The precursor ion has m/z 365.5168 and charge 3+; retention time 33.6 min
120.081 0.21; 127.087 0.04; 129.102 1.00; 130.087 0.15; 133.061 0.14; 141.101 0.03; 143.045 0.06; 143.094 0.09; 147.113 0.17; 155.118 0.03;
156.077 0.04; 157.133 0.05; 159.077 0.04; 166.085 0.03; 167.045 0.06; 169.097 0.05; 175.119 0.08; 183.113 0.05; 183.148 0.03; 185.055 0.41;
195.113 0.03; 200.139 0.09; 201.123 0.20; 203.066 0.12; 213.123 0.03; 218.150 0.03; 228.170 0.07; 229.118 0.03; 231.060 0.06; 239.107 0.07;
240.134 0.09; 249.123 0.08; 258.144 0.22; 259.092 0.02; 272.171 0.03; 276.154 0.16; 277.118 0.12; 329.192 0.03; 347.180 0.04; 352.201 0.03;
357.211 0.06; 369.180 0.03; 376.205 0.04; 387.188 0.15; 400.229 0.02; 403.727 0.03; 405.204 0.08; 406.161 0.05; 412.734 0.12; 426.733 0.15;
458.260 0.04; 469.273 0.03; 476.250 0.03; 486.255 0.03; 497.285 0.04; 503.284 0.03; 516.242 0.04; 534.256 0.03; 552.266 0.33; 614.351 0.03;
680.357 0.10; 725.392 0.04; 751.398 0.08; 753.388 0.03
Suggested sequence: DDLAKFEEK (confidence 99%)
Calculated monoisotopic mass: 1093.5292 Da | Share of listed intensity explained: 50% | Cleavages seen: 7 of 8 | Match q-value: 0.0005 | Residues whose order the peaks leave open: none
Labelled peaks:
120.081 0.21 [imm F]; 127.087 0.04 [?]; 129.102 1.00 [y1-18]; 130.087 0.15 [y1-17]; 133.061 0.14 [?]; 141.101 0.03 [?]; 143.045 0.06 [?]; 143.094 0.09 [?]; 147.113 0.17 [y1]; 155.118 0.03 [?];
156.077 0.04 [?]; 157.133 0.05 [?]; 159.077 0.04 [?]; 166.085 0.03 [?]; 167.045 0.06 [?]; 169.097 0.05 [?]; 175.119 0.08 [?]; 183.113 0.05 [?]; 183.148 0.03 [?]; 185.055 0.41 [?];
195.113 0.03 [?]; 200.139 0.09 [?]; 201.123 0.20 [?]; 203.066 0.12 [a2]; 213.123 0.03 [?]; 218.150 0.03 [?]; 228.170 0.07 [?]; 229.118 0.03 [?]; 231.060 0.06 [b2]; 239.107 0.07 [?];
240.134 0.09 [?]; 249.123 0.08 [?]; 258.144 0.22 [y2-18]; 259.092 0.02 [?]; 272.171 0.03 [?]; 276.154 0.16 [y2]; 277.118 0.12 [?]; 329.192 0.03 [?]; 347.180 0.04 [?]; 352.201 0.03 [?];
357.211 0.06 [?]; 369.180 0.03 [?]; 376.205 0.04 [y6^2]; 387.188 0.15 [y3-18]; 400.229 0.02 [?]; 403.727 0.03 [?]; 405.204 0.08 [y3]; 406.161 0.05 [internal FEE]; 412.734 0.12 [?]; 426.733 0.15 [?];
458.260 0.04 [?]; 469.273 0.03 [?]; 476.250 0.03 [internal AKFE]; 486.255 0.03 [?]; 497.285 0.04 [?]; 503.284 0.03 [?]; 516.242 0.04 [?]; 534.256 0.03 [y4-18]; 552.266 0.33 [y4]; 614.351 0.03 [?];
680.357 0.10 [y5]; 725.392 0.04 [?]; 751.398 0.08 [y6]; 753.388 0.03 [?]

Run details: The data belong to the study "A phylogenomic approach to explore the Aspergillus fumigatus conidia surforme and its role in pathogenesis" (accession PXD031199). The sample: material: conidial surface peptides (trypsin shaving); medium: potato dextrose agar. Peptides were generated by digestion with trypsin. Mass spectrometer used: Q Exactive HF.